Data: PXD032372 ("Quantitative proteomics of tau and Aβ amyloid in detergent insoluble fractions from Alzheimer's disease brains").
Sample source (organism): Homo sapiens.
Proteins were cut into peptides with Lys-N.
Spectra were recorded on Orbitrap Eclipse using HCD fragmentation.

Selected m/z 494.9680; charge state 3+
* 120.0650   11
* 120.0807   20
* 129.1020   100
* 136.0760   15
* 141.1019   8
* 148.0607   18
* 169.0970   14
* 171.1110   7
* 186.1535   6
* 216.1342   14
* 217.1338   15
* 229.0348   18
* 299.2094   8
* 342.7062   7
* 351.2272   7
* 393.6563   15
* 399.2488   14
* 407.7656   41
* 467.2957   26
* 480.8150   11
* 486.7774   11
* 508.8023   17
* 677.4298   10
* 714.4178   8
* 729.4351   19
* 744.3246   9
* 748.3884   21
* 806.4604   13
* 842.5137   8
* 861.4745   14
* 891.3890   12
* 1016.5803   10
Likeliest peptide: KGLPAPIEKTISKT, 90%
Monoisotopic mass: 1481.8817 Da; Mass error: +0.3 ppm; Explained intensity: 22%; Protein: Immunoglobulin heavy constant gamma 2 (IGHG2, P01859); Residues: 205-218; Observed mass: 1481.882 Da; Order taken from the database: K1-L3, P4-A5, P6-I7, E8-K13
Labelled peaks:
ion	m/z
y1	120.0650
b3-H2O(2+)	141.1019
b2-NH3	169.0970
b3	299.2094
b5	467.2957
y9(2+)	508.8023
b7	677.4298
y7	806.4604
y9	1016.5803